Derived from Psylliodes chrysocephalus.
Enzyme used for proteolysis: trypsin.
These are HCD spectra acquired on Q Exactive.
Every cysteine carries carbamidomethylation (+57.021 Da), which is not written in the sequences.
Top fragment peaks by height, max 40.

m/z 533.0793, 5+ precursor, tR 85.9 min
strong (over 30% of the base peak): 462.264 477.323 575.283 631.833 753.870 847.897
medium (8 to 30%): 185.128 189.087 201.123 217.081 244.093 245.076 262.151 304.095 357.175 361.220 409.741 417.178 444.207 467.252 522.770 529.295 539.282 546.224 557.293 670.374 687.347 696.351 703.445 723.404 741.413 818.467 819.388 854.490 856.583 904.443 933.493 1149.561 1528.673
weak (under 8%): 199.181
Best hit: SLQDIIAILGMDELSEDDKLTVSR - 99%
Formula: C113H193N29O42S | Monoisotopic mass: 2660.3579 Da | Precursor error: +0.8 ppm | Share of listed intensity explained: 89% | Backbone bonds with an ion: 18 of 23 | Source protein: ATP synthase subunit beta (PSYICH_LOCUS10510, A0A9P0GE64) | Location: 423-446 | Taxon: Psylliodes chrysocephalus | Observed mass: 2660.360 Da | Order taken from the database: S1-L2, Q3-D4, S15-E16, K19-L20, S23-R24
Annotated peaks:
ion	m/z
y2	262.151
y3	361.220
y4	462.264
y6	703.445
y7	818.467
y7++	409.741
y8	933.493
y8++	467.252
y10	1149.561
y10++	575.283
y11++	631.833
y12++	696.351
y13++	753.870
y14++	819.388
y15++	847.897
y16++	904.443
b2	201.123
b4	444.207
b5	557.293
b6	670.374
b7	741.413
b8	854.490
y9-H2O++	522.770
y12-H2O++	687.347
b5-H2O	539.282
b7-H2O	723.404
a5	529.295
internal-IA	185.128
internal-SE-CO	189.087
internal-SE	217.081
internal-QD	244.093
internal-DE	245.076
internal-GMD	304.095
internal-LQD	357.175
internal-LGMD	417.178